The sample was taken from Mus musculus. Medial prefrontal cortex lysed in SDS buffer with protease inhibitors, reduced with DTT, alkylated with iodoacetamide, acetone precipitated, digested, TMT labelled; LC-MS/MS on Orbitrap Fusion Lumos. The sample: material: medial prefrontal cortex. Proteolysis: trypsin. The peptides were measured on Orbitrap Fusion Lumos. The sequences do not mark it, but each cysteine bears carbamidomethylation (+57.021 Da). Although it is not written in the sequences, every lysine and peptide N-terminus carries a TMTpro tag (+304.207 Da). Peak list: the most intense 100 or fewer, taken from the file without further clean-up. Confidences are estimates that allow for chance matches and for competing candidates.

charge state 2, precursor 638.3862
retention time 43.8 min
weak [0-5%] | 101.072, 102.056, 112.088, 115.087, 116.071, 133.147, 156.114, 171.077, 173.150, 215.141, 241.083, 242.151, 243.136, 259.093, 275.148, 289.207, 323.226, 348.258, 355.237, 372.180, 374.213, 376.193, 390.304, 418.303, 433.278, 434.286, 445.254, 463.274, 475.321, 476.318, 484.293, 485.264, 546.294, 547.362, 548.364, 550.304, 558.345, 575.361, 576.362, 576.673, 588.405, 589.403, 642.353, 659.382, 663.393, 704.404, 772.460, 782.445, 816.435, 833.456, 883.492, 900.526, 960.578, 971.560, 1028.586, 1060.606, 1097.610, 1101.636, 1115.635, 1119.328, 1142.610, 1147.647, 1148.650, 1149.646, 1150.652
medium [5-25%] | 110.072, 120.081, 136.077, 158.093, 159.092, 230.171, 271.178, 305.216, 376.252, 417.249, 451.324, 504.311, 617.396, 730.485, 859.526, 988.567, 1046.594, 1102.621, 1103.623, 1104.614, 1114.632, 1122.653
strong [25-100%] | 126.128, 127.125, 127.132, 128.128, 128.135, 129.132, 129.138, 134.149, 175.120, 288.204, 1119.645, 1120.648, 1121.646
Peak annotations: y1+ +R 175.120, y2+ +L 288.204, y3+ +E 417.249, y4+ +E 546.294, y5+ +L 659.382, y6+ +L 772.460, y7+ +Q 900.526, b1+ +A 376.252, b2+ +Q 504.311, b3+ +L 617.396, b4+ +L 730.485, b5+ +E 859.526, b6+ +E 988.567, b7+ +L 1101.636, y1-NH3+ 158.093, y2-NH3+ 271.178, y5-NH3+ 642.353, y7-NH3+ 883.492, a1+ 348.258, a2+ 476.318, a3+ 589.403, a6+ 960.578, internal QLL 355.237, internal LEE 372.180, internal LLEE 485.264, Q immonium 101.072, E immonium 102.056, R-NH3 immonium 112.088, cleaved tag 305.216, tag reporter 126.128, tag reporter 127.125, tag reporter 127.132, tag reporter 128.128, tag reporter 128.135, tag reporter 129.132, tag reporter 129.138, tag reporter 133.147, tag reporter 134.149, y2+ M+1 289.207
Putative IDs:
* AQLLEELR, secure, 99%
PTMs: only the fixed ones | Molecular formula: C50[13C]7H99N13[15N]2O17 | Matched intensity: 70% | Bond coverage: 7 of 7 | Measured neutral mass: 1274.758 Da | Order taken from the database: none